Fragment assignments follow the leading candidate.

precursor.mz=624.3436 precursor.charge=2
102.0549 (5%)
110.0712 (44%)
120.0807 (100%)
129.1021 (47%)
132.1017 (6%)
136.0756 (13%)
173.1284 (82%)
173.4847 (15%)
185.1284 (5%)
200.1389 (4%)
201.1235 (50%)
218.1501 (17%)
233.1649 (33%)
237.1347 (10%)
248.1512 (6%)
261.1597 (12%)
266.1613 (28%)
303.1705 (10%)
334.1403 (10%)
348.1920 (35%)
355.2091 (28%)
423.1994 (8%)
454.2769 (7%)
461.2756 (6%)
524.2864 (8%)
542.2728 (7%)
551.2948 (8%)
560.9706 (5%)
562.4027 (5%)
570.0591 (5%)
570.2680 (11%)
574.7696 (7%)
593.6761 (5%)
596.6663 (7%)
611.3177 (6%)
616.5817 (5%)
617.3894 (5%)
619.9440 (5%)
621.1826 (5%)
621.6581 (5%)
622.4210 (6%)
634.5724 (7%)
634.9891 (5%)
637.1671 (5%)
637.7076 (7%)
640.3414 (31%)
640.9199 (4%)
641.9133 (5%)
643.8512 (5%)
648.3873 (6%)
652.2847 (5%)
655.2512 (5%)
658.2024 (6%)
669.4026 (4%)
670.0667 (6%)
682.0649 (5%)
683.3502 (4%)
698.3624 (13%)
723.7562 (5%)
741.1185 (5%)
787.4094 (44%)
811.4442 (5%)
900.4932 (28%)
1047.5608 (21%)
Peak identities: [(102.0549, "immonium E"), (110.0712, "immonium H"), (120.0807, "immonium F"), (173.1284, "a2"), (200.1389, "y2-18"), (201.1235, "b2"), (218.1501, "y2"), (233.1649, "int LF-28"), (237.1347, "int VH"), (261.1597, "int LF"), (266.1613, "int HK"), (334.1403, "int FGE"), (348.1920, "b3"), (355.2091, "y3"), (423.1994, "int GEVH"), (454.2769, "y4"), (461.2756, "b4"), (524.2864, "y9(2+)"), (640.3414, "y6"), (787.4094, "y7"), (900.4932, "y8"), (1047.5608, "y9")]
First choice: SLFLFGEVHKA
Confidence: 0.99
PTMs: none
Molecular formula: C60H90N14O15
Precursor mass error: +1.3 ppm
Intensity explained: 67%
Backbone bonds with an ion: 7 of 10
Protein match: Protein MCM10 homolog (MCM10, Q7L590)
Protein positions: 331-341
Measured neutral mass: 1246.673 Da
Order not shown by the fragments: S1-L2, G6-E7, K10-A11

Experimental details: The sample material stems from Homo sapiens. The sample: run type: fraction series; strain: SK-N-MC expressing HLA-A*02:01; material: cells; health: Ewing sarcoma; treatment: interferon gamma; dose: 100 IU/mL; time: 24 h; extract: HLA class I peptides (bb7.2 immunoprecipitation); fraction: 10. Digestion protocol: none (no protease). Acquisition: HCD on Orbitrap Fusion.